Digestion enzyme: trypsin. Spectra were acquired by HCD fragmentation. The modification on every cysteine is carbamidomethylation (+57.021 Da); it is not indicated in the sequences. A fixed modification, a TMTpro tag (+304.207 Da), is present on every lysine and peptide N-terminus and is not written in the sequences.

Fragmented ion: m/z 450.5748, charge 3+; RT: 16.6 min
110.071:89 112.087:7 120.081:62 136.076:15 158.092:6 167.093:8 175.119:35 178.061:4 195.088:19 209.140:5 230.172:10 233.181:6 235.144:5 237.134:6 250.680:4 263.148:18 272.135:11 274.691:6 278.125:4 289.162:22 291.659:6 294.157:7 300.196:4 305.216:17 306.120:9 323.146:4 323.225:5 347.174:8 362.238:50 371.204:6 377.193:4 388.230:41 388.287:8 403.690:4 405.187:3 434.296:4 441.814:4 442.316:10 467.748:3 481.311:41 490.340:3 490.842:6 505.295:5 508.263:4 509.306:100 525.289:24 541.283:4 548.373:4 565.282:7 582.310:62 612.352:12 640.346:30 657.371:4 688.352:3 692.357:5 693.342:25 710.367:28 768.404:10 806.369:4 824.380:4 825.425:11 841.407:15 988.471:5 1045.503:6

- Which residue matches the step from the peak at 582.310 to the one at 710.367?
  Spacing 128.057 -> glutamine (Q), residue mass 128.059.

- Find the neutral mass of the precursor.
  Take the m/z, subtract 1.00728, multiply what remains by 3, and you get 1348.703 Da.

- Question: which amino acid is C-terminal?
  Arginine, i.e. R.

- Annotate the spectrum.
  110.071 imm(H)
112.087 imm(R-17)
120.081 imm(F)
158.092 y_1-17
167.093 int GH-28
175.119 y_1
195.088 int GH
209.140 int HV-28
237.134 int HV
263.148 y_4^2
272.135 y_2-17
289.162 y_2
291.659 y_5^2
294.157 int GHV
305.216 tag ion
323.146 int QGH
347.174 y_6-17^2
362.238 b_1
371.204 y_3-17
388.230 y_3
481.311 a_2
508.263 y_4-17
509.306 b_2
525.289 y_4
565.282 y_5-17
582.310 y_5
612.352 a_3
640.346 b_3
693.342 y_6-17
710.367 y_6
768.404 b_4
824.380 y_7-17
825.425 b_5
841.407 y_7
988.471 y_8

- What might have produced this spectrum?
  GFMQGHVNR
Confidence: secure, 99%